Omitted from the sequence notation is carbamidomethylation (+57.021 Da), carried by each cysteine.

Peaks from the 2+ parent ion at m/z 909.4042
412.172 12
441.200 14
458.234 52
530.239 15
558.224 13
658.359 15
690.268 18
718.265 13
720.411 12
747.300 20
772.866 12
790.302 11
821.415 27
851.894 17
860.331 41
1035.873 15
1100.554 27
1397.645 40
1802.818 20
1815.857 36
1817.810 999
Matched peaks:
* 458.234 = y4
* 658.359 = y6
* 821.415 = y7
* 1100.554 = y10
* 1397.645 = y12
* 772.866 = y13(2+)
* 851.894 = y15(2+)
* 558.224 = b5
* 718.265 = b6
* 860.331 = b8
* 530.239 = a5
* 690.268 = a6
* 1817.810 = p
Putative IDs: {"DASFHCAAHYSLPEGR": 0.99}
PTMs: only the fixed ones | Calculated monoisotopic mass: 1816.7951 Da | Error: -0.7 ppm | Matched intensity: 90% | Cleavages seen: 9 of 15 | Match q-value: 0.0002 | Measured neutral mass: 1816.794 Da | Residues the ladder does not order: A2-S3, S11-L12, P13-R16

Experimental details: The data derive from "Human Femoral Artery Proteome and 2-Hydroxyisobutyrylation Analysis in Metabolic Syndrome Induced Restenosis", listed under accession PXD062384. Sampled organism(s): Homo sapiens. Protease: trypsin. What were the spectra measured on? timsTOF Pro. Charge deconvolution was applied to those fragments whose charge was readable.